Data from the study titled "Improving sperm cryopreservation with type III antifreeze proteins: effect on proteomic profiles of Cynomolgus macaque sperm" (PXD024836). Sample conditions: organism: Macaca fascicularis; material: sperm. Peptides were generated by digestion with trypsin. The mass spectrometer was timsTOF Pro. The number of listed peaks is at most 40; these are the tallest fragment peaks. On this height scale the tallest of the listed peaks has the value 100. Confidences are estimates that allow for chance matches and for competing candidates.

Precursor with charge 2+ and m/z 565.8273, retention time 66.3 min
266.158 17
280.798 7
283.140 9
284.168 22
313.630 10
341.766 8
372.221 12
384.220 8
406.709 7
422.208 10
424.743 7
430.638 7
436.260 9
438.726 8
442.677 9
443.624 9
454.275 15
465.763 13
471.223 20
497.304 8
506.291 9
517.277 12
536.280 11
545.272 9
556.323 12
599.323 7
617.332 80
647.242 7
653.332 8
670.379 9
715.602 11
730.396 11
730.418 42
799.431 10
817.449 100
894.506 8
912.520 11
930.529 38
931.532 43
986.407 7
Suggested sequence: SLLSLYGIHK [very high]
Modifications: none
Elemental formula: C53H87N13O14
Intensity explained: 59%
Cleavages seen: 6 of 9
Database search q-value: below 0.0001
Measured neutral mass: 1129.640 Da
Specificity: one end was not made by the enzyme
Order not fixed by the main ion series: S1-L2, G7-I8, H9-K10
Assigned peaks:
y_7 817.45
y_5 617.33
y_8 13C 931.53
y_6 730.42
y_8 930.53
y_2 284.17
y_2-H2O 266.16
y_4 454.28
y_8-H2O 912.52
y_7-H2O 799.43
y_4-H2O 436.26